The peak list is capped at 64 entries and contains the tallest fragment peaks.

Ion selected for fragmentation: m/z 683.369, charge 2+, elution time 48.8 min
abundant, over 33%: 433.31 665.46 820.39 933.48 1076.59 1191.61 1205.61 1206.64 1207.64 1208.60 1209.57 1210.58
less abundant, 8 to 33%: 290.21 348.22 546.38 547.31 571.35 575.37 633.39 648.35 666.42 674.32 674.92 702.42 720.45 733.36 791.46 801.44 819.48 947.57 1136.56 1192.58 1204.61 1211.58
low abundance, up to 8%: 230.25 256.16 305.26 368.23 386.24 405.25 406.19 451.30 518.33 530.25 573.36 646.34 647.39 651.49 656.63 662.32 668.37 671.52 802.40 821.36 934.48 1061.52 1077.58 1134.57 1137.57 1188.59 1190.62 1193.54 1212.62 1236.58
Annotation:
  1191.61 b8
  1076.59 b7
  933.48 y8
  433.31 b1
  820.39 y7
  674.32 p-H2O++
  947.57 b6
  819.48 b5
  546.38 b2
  290.21 y2
  791.46 a5
  1192.58 b8 isotope
  633.39 b3
  720.45 b4
  801.44 b5-H2O
  733.36 y6
  702.42 b4-H2O
  934.48 y8 isotope
  405.25 a1
  1077.58 b7 isotope
  821.36 y7 isotope
  518.33 a2
  646.34 y5
  530.25 y4-NH3
Top candidate: [TMTpro]-QLSSVQEDR
Confidence: almost certain
Modified residues: a TMTpro tag on the N-terminus | Molecular formula: C50[13C]7H97N15[15N]2O21 | Monoisotopic mass: 1364.7220 Da | Share of listed intensity explained: 39% | Bonds covered: 8 of 8 | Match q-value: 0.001 | Species: Homo sapiens | Measured neutral mass: 1364.723 Da | Order not shown by the fragments: none

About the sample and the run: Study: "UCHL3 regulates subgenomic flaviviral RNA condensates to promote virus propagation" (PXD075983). Organism: Homo sapiens. Recorded for this sample: strain: HEK293; material: streptavidin pulldown of cell lysate; extract: biotinylated proteins (BASU proximity labelling, streptavidin enrichment); mixed conditions: ZIKV sfRNA-BoxB or control RNA motif, Zika virus or mock infection. Proteins were subjected to digestion with trypsin. MS2 spectra: CID, acquired on Q Exactive HF. Fragment masses are of low resolution, good to about 0.5 m/z.